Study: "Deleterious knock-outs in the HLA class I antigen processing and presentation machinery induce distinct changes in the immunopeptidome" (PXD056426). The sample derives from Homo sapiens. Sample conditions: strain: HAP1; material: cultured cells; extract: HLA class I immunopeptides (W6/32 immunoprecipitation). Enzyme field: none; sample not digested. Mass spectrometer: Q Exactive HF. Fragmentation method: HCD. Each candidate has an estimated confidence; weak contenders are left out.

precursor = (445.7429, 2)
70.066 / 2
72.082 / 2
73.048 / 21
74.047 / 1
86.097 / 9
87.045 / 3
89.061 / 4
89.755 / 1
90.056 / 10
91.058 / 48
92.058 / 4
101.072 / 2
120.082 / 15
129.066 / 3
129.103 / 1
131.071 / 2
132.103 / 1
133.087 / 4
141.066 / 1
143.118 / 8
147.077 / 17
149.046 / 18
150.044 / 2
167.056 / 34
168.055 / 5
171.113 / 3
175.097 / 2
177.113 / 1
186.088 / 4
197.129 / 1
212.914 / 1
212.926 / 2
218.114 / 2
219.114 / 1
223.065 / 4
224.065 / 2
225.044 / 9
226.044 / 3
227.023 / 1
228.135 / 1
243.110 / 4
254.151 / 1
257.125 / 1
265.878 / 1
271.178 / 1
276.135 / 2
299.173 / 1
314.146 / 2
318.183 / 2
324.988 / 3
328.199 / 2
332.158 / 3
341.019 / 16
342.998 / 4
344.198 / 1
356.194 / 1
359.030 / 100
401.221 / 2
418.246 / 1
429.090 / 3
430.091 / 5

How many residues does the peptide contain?
11 residues long.

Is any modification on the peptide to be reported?
No, none.

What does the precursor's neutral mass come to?
889.471 Da, which is the difference m/z − 1.00728 multiplied by 2.

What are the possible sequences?
GLFAGLGGAGA (99%)

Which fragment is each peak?
90.06	y1 +A
147.08	y2 +G
218.11	y3 +A
332.16	y5 +GG
171.11	b2 +GL
318.18	b3 +F
129.07	y2-H2O
257.13	y4-H2O
143.12	a2
86.10	imm(L/I)
120.08	imm(F)

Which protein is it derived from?
Melanoma-associated antigen D2 (MAGED2, Q9UNF1), residues 582 to 592.

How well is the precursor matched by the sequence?
Since the calculated m/z is 445.7402, the error works out to +6.1 ppm.